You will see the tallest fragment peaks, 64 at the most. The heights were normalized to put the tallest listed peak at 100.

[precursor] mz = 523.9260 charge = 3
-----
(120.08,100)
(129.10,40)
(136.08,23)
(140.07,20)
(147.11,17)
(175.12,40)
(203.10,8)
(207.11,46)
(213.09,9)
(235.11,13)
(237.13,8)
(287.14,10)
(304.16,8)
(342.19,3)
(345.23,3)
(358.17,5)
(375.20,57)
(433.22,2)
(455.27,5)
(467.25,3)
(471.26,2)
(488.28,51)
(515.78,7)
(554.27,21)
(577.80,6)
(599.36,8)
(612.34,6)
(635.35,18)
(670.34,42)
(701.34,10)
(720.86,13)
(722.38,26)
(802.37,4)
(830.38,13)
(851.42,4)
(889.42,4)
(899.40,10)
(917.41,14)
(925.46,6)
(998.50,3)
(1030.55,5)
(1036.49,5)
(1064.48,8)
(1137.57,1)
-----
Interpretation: ETGQRFESFLAER
Conf.: near certain, 99%
Other possibilities: none in contention
Chemical formula: C68H104N20O23
Error: -1.4 ppm
Backbone bonds with an ion: 11 of 12
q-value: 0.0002
Measured neutral mass: 1568.756 Da
Marked peaks: immonium F 120.08; y3 375.20; y4 488.28; internal SF-CO 207.11; y11 2+ 670.34; y1 175.12; y6 722.38; b5-H2O 554.27; y5 635.35; b8-H2O 917.41; internal SF 235.11; b7-H2O 830.38; y12 2+ 720.86; y2-NH3 287.14; b6-H2O 701.34; b2-H2O 213.09; y2 304.16; b9-H2O 1064.48; a2 203.10; y9 2+ 577.80; y3-NH3 358.17; y7 851.42; y8 998.50; internal GQR 342.19; internal RFE 433.22; y4-NH3 471.26; y9-NH3 1137.57

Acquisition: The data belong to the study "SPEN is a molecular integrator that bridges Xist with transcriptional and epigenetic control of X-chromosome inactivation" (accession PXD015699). The sample analysed here came from Mus musculus. Sample conditions: material: nuclear extract; extract: GFP-trap immunoprecipitate. The protein sample was treated with trypsin for digestion. MS instrument: Q Exactive HF-X | fragmentation: HCD.